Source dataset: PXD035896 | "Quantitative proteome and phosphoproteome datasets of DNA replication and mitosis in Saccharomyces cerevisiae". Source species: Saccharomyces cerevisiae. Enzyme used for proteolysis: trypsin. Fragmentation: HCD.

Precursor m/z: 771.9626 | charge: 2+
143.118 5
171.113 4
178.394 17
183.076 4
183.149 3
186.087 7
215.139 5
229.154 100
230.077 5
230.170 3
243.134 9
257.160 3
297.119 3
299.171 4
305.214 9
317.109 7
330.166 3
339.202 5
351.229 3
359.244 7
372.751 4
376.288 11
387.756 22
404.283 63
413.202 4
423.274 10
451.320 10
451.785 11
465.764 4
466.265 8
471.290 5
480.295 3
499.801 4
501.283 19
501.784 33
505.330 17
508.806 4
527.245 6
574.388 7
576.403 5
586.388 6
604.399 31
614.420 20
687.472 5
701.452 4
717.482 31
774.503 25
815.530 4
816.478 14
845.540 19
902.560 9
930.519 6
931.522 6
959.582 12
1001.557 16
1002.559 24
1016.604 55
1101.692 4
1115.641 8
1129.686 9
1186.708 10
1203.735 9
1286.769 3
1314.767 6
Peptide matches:
1) (tmtpro)-VTVLGAGGGIGQPL [99%]
PTMs: a TMTpro tag on the N-terminus | Monoisotopic mass: 1541.9102 Da | Intensity explained: 57% | Bonds covered: 12 of 13 | Protein match: Malate dehydrogenase, mitochondrial (MDH1, P17505) | Position in protein: 20-33 | Observed mass: 1541.911 Da | Order not shown by the fragments: P13-L14
Explained peaks: y2 = 229.15; b1 = 404.28; b2 = 505.33; b3 = 604.40; b4 = 717.48; b5 = 774.50; b6 = 845.54; b7 = 902.56; b8 = 959.58; b9 = 1016.60; b10 = 1129.69; b11 = 1186.71; b12 = 1314.77; y3-H2O = 339.20; b3-H2O = 586.39; a1 = 376.29; a3 = 576.40; a10 = 1101.69; a12 = 1286.77; LG-CO internal = 143.12; LG internal = 171.11; GQ internal = 186.09; IGQ internal = 299.17; whole tag = 305.21